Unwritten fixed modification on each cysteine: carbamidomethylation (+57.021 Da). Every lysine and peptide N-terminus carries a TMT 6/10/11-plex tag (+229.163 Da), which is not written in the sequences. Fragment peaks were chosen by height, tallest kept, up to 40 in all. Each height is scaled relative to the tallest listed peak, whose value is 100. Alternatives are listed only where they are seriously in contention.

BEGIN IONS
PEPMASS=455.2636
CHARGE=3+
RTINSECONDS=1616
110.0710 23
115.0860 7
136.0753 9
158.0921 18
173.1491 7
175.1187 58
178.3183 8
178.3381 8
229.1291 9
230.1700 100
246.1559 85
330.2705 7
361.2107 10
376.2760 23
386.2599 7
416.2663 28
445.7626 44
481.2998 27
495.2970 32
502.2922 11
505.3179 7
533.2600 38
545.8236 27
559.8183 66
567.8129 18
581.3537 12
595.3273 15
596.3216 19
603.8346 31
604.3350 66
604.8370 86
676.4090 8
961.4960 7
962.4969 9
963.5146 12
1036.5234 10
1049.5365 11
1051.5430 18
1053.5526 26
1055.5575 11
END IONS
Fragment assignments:
y1	175.1187
y2	246.1559
y5(2+)	416.2663
y7(2+)	502.2922
b1	361.2107
b3	533.2600
b4(2+)	445.7626
b5(2+)	495.2970
b6(2+)	559.8183
y1-NH3	158.0921
y2-NH3	229.1291
whole tag	230.1700
ID: MGDKVEAR
Probability: 99%
PTMs: only the fixed ones
Chemical formula: C52[13C]8H104N14[15N]2O17S
Calculated monoisotopic mass: 1362.7695 Da
Precursor error: -0.4 ppm
Bond coverage: 6 of 7
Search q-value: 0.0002
From protein: Pyruvate carboxylase, mitochondrial (PC, P11498)
Residues: 149-156
Species: Homo sapiens
Measured neutral mass: 1362.769 Da
Order not fixed by the main ion series: G2-D3

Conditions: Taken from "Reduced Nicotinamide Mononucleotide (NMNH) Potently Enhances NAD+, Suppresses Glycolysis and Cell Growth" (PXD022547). The biological source of the sample is Homo sapiens. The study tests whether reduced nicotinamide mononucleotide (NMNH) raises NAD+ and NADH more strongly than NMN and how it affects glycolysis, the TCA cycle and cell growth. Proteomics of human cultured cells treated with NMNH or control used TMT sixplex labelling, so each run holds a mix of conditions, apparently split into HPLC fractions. Experimental condition: material: cultured cells. Protease for the digest: trypsin. Run on Orbitrap Fusion Lumos, fragmented with HCD.